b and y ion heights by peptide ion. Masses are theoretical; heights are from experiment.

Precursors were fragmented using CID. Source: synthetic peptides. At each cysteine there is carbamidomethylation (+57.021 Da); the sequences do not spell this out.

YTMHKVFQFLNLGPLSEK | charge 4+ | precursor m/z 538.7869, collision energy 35
182.0974:1 "y3²⁺"
221.1091:1 "b5³⁺"
238.6394:1 "y4²⁺"
254.1319:1 "b6³⁺"
265.1183:1 "b2"
267.1125:1 "b4²⁺"
276.1554:1 "y2"
287.1658:41 "y5²⁺"
303.1547:1 "b7³⁺"
315.6765:11 "y6²⁺"
331.1600:2 "b5²⁺"
363.1874:10 "y3"
372.2185:6 "y7²⁺"
394.8637:2 "b9³⁺"
396.1588:1 "b3"
429.2400:3 "y8²⁺"
432.5583:5 "b10³⁺"
454.2284:3 "b7²⁺"
470.5727:15 "b11³⁺"
476.2715:10 "y4"
508.2674:31 "b12³⁺"
518.2577:3 "b8²⁺"
527.2745:83 "b13³⁺"
559.6254:3 "b14³⁺"
573.3243:80 "y5"
586.3297:1 "y15³⁺"
591.7919:6 "b9²⁺"
623.3455:2 "y11²⁺"
626.3308:3 "b16³⁺"
630.0098:28 "y16³⁺"
630.3457:28 "y6"
648.3339:9 "b10²⁺"
661.3126:6 "b5"
663.6924:4 "y17³⁺"
669.3450:3 "b17³⁺"
696.8797:6 "y12²⁺"
705.3553:100 "b11²⁺"
743.4298:6 "y7"
746.4139:2 "y13²⁺"
760.3810:1 "b6"
761.8974:19 "b12²⁺"
790.4081:43 "b13²⁺"
810.4614:1 "y14²⁺"
857.4727:2 "y8"
878.9908:1 "y15²⁺"
895.4766:1 "b15²⁺"
907.4495:1 "b7"
944.5111:1 "y16²⁺"
970.5568:1 "y9"
995.0350:1 "y17²⁺"
1035.5081:1 "b8"
1182.5764:1 "b9"
1245.6837:1 "y11"
1295.6605:1 "b10"

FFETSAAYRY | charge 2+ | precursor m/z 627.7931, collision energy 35
182.0812:3 "y1"
295.1441:55 "b2"
322.1635:1 "y5²⁺"
338.1823:31 "y2"
365.6796:1 "y6²⁺"
416.2034:1 "y7²⁺"
424.1867:23 "b3"
480.7247:6 "y8²⁺"
501.2456:58 "y3"
525.2344:24 "b4"
537.2562:100 "b9²⁺"
554.2589:5 "y9²⁺"
572.2827:73 "y4"
612.2664:20 "b5"
643.3198:64 "y5"
683.3035:20 "b6"
730.3519:50 "y6"
754.3406:17 "b7"
831.3995:68 "y7"
917.4039:13 "b8"
960.4421:99 "y8"
1073.5051:21 "b9"
1107.5105:3 "y9"

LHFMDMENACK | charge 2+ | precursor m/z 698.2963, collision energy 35
251.1503:28 "b2"
307.1435:2 "y2"
378.1806:3 "y3"
388.1669:1 "b6²⁺"
398.2187:23 "b3"
434.1704:2 "y7²⁺"
452.6882:1 "b7²⁺"
492.2235:5 "y4"
509.7097:1 "b8²⁺"
529.2592:5 "b4"
545.2283:2 "b9²⁺"
573.2249:1 "y9²⁺"
621.2661:4 "y5"
625.2436:2 "b10²⁺"
641.7543:40 "y10²⁺"
644.2861:15 "b5"
752.3066:18 "y6"
775.3266:5 "b6"
867.3335:19 "y7"
904.3692:7 "b7"
998.3740:32 "y8"
1018.4121:5 "b8"
1089.4492:6 "b9"
1145.4424:100 "y9"
1249.4799:5 "b10"
1282.5013:1 "y10"

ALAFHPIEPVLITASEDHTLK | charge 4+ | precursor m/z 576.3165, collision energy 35
181.1259:1 "y3²⁺"
185.1284:51 "b2"
205.1150:2 "y5³⁺"
256.1656:10 "b3"
260.1969:3 "y2"
277.1399:1 "y7³⁺"
300.8189:1 "y8³⁺"
307.1689:1 "y5²⁺"
319.1765:1 "b6²⁺"
334.5015:3 "y9³⁺"
361.2445:4 "y3"
372.1961:5 "y10³⁺"
375.7185:7 "b7²⁺"
403.2340:2 "b4"
415.2061:3 "y7²⁺"
440.2398:8 "b8²⁺"
442.9136:5 "y12³⁺"
475.2646:37 "y13³⁺"
488.7662:8 "b9²⁺"
498.3035:6 "y4"
501.2485:15 "y9²⁺"
518.2787:7 "y14³⁺"
538.3004:12 "b10²⁺"
540.2929:13 "b5"
555.9734:8 "y15³⁺"
557.7906:24 "y10²⁺"
588.3243:16 "y16³⁺"
594.8424:5 "b11²⁺"
613.3304:5 "y5"
614.3326:15 "y11²⁺"
634.0107:56 "y17³⁺"
637.3456:2 "b6"
648.0071:2 "b18³⁺"
651.3845:6 "b12²⁺"
663.8668:5 "y12²⁺"
681.6897:2 "b19³⁺"
683.0334:100 "y18³⁺"
701.9083:8 "b13²⁺"
706.7125:7 "y19³⁺"
712.3932:40 "y13²⁺"
719.3844:3 "b20³⁺"
737.4268:10 "b14²⁺"
742.3730:10 "y6"
744.4072:71 "y20³⁺"
750.4297:9 "b7"
776.9145:12 "y14²⁺"
829.4050:8 "y7"
845.4642:1 "b16²⁺"
879.4723:11 "b8"
881.9829:98 "y16²⁺"
900.4421:3 "y8"
902.9776:1 "b17²⁺"
950.5124:4 "y17²⁺"
976.5251:1 "b9"
1001.4898:5 "y9"
1022.0309:2 "b19²⁺"
1075.5935:3 "b10"
1078.5730:1 "b20²⁺"
1188.6776:1 "b11"
1227.6580:1 "y11"
1301.7616:1 "b12"
1423.7792:1 "y13"

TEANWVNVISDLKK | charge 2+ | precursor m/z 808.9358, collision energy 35
231.0975:4 "b2"
275.2078:6 "y2"
302.1347:6 "b3"
388.2918:11 "y3"
416.1776:4 "b4"
503.3188:12 "y4"
508.3109:3 "y9²⁺"
590.3508:31 "y5"
601.3506:10 "y10²⁺"
602.2569:18 "b5"
658.3721:19 "y11²⁺"
693.8906:48 "y12²⁺"
701.3253:14 "b6"
703.4349:43 "y6"
735.8830:13 "b13²⁺"
758.4119:9 "y13²⁺"
802.5033:13 "y7"
815.3682:5 "b7"
914.4366:11 "b8"
916.5462:100 "y8"
1015.6146:95 "y9"
1027.5208:11 "b9"
1114.5527:3 "b10"
1201.6940:35 "y10"
1229.5797:10 "b11"
1315.7368:14 "y11"
1342.6637:7 "b12"
1386.7739:8 "y12"
1470.7587:6 "b13"

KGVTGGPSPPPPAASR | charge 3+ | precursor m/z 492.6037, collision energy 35
143.0997:1 "b3²⁺"
167.0977:1 "y3²⁺"
175.1190:1 "y1"
186.1237:1 "b2"
193.6235:1 "b4²⁺"
251.1426:1 "y5²⁺"
262.1510:1 "y2"
285.1921:1 "b3"
299.6690:3 "y6²⁺"
342.6874:3 "b8²⁺"
348.1954:9 "y7²⁺"
386.2398:1 "b4"
391.2138:14 "b9²⁺"
396.7218:100 "y8²⁺"
404.2252:1 "y4"
439.7402:24 "b10²⁺"
440.2378:24 "y9²⁺"
443.2613:1 "b5"
488.2665:1 "b11²⁺"
500.2827:1 "b6"
501.2780:11 "y5"
517.2749:1 "y11²⁺"
536.7929:1 "b12²⁺"
545.7856:1 "y12²⁺"
572.3115:1 "b13²⁺"
596.3094:1 "y13²⁺"
597.3355:2 "b7"
598.3307:24 "y6"
607.8300:1 "b14²⁺"
651.3461:1 "b15²⁺"
674.3544:1 "y15²⁺"
684.3675:46 "b8"
695.3835:24 "y7"
781.4203:3 "b9"
792.4363:4 "y8"
878.4730:1 "b10"
879.4683:1 "y9"

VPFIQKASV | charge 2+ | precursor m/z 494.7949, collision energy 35
197.1284:5 "b2"
205.1183:11 "y2"
276.1554:1 "y3"
323.2001:1 "y6²⁺"
344.1969:4 "b3"
357.2209:1 "b6²⁺"
392.7394:4 "b7²⁺"
396.7343:7 "y7²⁺"
404.2504:5 "y4"
436.2554:12 "b8²⁺"
445.2607:100 "y8²⁺"
457.2809:3 "b4"
532.3090:9 "y5"
585.3395:3 "b5"
645.3930:10 "y6"
713.4344:2 "b6"
784.4716:13 "b7"
792.4614:16 "y7"
871.5036:4 "b8"
889.5142:4 "y8"

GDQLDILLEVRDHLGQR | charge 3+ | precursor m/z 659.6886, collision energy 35
301.1143:7 "b3"
303.1775:1 "y2"
305.6746:1 "y5²⁺"
360.1990:2 "y3"
363.1881:1 "y6²⁺"
414.1983:4 "b4"
441.2386:3 "y7²⁺"
473.2831:2 "y4"
490.7729:13 "y8²⁺"
529.2253:4 "b5"
555.2941:15 "y9²⁺"
610.3420:4 "y5"
611.8362:18 "y10²⁺"
626.8484:1 "b11²⁺"
642.3093:9 "b6"
668.3782:29 "y11²⁺"
684.3619:1 "b12²⁺"
724.9202:17 "y12²⁺"
725.3689:17 "y6"
752.8914:2 "b13²⁺"
755.3934:4 "b7"
782.4337:100 "y13²⁺"
809.4334:3 "b14²⁺"
837.9441:1 "b15²⁺"
838.9758:60 "y14²⁺"
868.4775:3 "b8"
881.4700:1 "y7"
903.0051:13 "y15²⁺"
960.5185:1 "y16²⁺"
980.5385:1 "y8"
997.5201:1 "b9"
1096.5885:1 "b10"
1109.5811:1 "y9"
1222.6650:1 "y10"
1367.7166:1 "b12"

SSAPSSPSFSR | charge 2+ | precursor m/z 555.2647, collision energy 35
175.0713:1 "b2"
175.1190:1 "y1"
246.1084:2 "b3"
262.1510:1 "y2"
297.1557:1 "y5²⁺"
340.6718:1 "y6²⁺"
343.1612:1 "b4"
384.1878:1 "y7²⁺"
409.2194:1 "y3"
430.1932:1 "b5"
432.7141:100 "y8²⁺"
468.2327:41 "y9²⁺"
496.2514:1 "y4"
511.7487:1 "y10²⁺"
517.2253:5 "b6"
593.3042:12 "y5"
614.2780:1 "b7"
680.3362:4 "y6"
701.3101:1 "b8"
767.3682:4 "y7"
848.3785:1 "b9"
864.4210:34 "y8"
935.4105:3 "b10"
935.4581:3 "y9"

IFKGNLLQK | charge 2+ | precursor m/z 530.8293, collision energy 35
223.6417:1 "b4²⁺"
261.1598:13 "b2"
275.1714:5 "y2"
337.2052:1 "b6²⁺"
388.2554:5 "y3"
389.2547:4 "b3"
393.7473:1 "b7²⁺"
400.7531:88 "y7²⁺"
446.2762:2 "b4"
457.7766:1 "b8²⁺"
474.2873:61 "y8²⁺"
501.3395:4 "y4"
560.3191:2 "b5"
615.3824:6 "y5"
672.4039:100 "y6"
673.4032:33 "b6"
786.4872:10 "b7"
800.4988:81 "y7"
914.5458:13 "b8"
947.5673:7 "y8"

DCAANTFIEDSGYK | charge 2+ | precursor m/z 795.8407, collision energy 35
276.0649:17 "b2"
310.1761:3 "y2"
347.1020:34 "b3"
367.1976:9 "y3"
406.1953:1 "y7²⁺"
418.1391:32 "b4"
454.2296:20 "y4"
479.7295:1 "y8²⁺"
532.1820:19 "b5"
569.2566:33 "y5"
587.2748:1 "y10²⁺"
633.2297:41 "b6"
658.3119:3 "y12²⁺"
698.2991:78 "y6"
738.3272:6 "y13²⁺"
780.2981:19 "b7"
811.3832:73 "y7"
893.3822:20 "b8"
958.4517:94 "y8"
1022.4247:13 "b9"
1059.4993:66 "y9"
1137.4517:10 "b10"
1173.5422:100 "y10"
1224.4838:6 "b11"
1244.5793:57 "y11"
1281.5052:4 "b12"
1315.6165:55 "y12"
1444.5685:11 "b13"

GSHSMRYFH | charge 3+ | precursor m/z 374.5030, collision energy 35
145.0608:6 "b2"
152.0762:1 "y2²⁺"
156.0768:48 "y1"
185.0795:2 "b4²⁺"
233.6079:4 "y3²⁺"
250.5997:1 "b5²⁺"
282.1197:6 "b3"
303.1452:3 "y2"
311.6584:8 "y4²⁺"
328.6503:5 "b6²⁺"
410.1819:5 "b7²⁺"
420.6947:100 "y6²⁺"
466.2085:9 "y3"
483.7162:34 "b8²⁺"
489.2242:95 "y7²⁺"
500.1922:1 "b5"
532.7402:3 "y8²⁺"
622.3096:1 "y4"
656.2933:1 "b6"
753.3501:2 "y5"
819.3566:1 "b7"
840.3821:2 "y6"